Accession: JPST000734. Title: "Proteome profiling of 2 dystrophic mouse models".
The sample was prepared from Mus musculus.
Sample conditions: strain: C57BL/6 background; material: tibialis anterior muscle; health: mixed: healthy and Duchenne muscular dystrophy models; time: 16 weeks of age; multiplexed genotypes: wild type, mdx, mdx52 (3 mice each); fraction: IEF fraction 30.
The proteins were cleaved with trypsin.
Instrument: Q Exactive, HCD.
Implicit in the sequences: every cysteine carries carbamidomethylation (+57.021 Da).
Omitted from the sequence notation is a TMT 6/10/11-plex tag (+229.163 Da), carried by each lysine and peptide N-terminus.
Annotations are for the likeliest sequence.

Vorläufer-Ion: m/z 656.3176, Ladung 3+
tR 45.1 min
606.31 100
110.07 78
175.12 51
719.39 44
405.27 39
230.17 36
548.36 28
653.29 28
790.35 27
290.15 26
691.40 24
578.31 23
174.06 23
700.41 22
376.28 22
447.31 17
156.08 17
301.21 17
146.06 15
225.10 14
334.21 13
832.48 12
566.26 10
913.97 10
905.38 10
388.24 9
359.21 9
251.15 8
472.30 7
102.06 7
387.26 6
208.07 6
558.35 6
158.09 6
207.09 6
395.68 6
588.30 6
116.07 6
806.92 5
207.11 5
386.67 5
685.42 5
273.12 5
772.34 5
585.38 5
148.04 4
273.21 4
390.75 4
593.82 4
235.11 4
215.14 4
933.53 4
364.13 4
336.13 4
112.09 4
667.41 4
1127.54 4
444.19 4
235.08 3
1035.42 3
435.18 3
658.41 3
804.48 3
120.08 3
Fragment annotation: 175.12 (y1), 290.15 (y2), 566.26 (y4), 653.29 (y5), 790.35 (y6), 395.68 (y6 2+), 905.38 (y7), 301.21 (b1), 388.24 (b2), 606.31 (b3), 719.39 (b4), 832.48 (b5), 933.53 (b6), 158.09 (y1-NH3), 273.12 (y2-NH3), 772.34 (y6-H2O), 386.67 (y6-H2O 2+), 444.19 (y7-H2O 2+), 588.30 (b3-H2O), 273.21 (a1), 578.31 (a3), 691.40 (a4), 804.48 (a5), 207.09 (HS-H2O internal), 207.11 (SF-CO internal), 215.14 (LT internal), 225.10 (HS internal), 235.11 (SF internal), 102.06 (immonium E), 110.07 (immonium H), 112.09 (immonium R-NH3), 120.08 (immonium F), 230.17 (tag ion)
Top candidate: ASW(diox)ILTEDHSFEDR
Certainty: 0.90
Also possible: none
Modified residues: dioxidation on W3; Chemical formula: C83[13C]4H128N21[15N]O30; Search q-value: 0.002; Observed mass: 1965.931 Da